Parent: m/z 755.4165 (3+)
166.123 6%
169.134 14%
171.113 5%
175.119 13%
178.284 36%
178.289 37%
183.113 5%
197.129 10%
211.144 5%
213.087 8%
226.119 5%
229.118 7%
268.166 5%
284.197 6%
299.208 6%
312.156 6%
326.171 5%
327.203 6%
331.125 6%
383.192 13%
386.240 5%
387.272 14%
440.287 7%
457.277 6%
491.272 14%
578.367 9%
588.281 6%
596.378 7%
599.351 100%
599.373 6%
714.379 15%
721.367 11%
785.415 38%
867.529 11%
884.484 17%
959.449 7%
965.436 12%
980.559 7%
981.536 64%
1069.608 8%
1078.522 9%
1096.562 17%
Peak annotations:
  169.13 int PV-CO
  171.11 b2
  175.12 y1
  197.13 int PV
  213.09 int DP
  229.12 int DL
  268.17 int PVA
  284.20 b3
  312.16 int VDP
  326.17 int PDL
  327.20 int GLGV
  383.19 int AVDP
  387.27 y3
  440.29 b5
  491.27 y9++
  578.37 b7-H2O
  596.38 b7
  599.35 y5
  714.38 y6
  785.42 y7
  867.53 b10
  884.48 y8
  980.56 b11-H2O
  981.54 y9
  1069.61 b12
  1096.56 y10
Match: LGLGVGVIASMAVDPVADPDLVR
Probability: 99%
Calculated monoisotopic mass: 2263.2246 Da | Precursor mass error: +1.4 ppm | Share of listed intensity explained: 71% | Bond coverage: 14 of 22 | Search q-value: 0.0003 | Source protein: HTH-type transcriptional regulator CysB (cysB, P0A9F5) | Species: Escherichia coli | Order taken from the database: L1-G2, G4-V5, G6-V7, I8-S10, M11-A12, P19-D20, L21-V22

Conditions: The biological source of the sample is Escherichia coli. The study develops and validates false-discovery-rate estimation for protein-protein interactions identified by crosslinking mass spectrometry in E. coli. In this dataset, complexes affinity-purified from E. coli K12 strains with endogenously SPA-tagged RpoB, NusG or YacL were crosslinked with the photoactivatable crosslinker sulfo-SDA. Crosslinked peptides were separated by size exclusion and acquired per fraction in duplicate injections to map the binding site of YacL on RNA polymerase. Conditions of this sample: run type: fraction series; strain: K12; material: affinity pull-down eluate from cell lysate; genotype: SPA-tagged nusG; treatment: anti-FLAG pull-down, bait NusG; extract: sulfo-SDA crosslinked tryptic peptides, peptide size exclusion fraction; fraction: SEC fraction 07. Proteolytic enzyme: trypsin. Analysis was carried out on Orbitrap Fusion Lumos.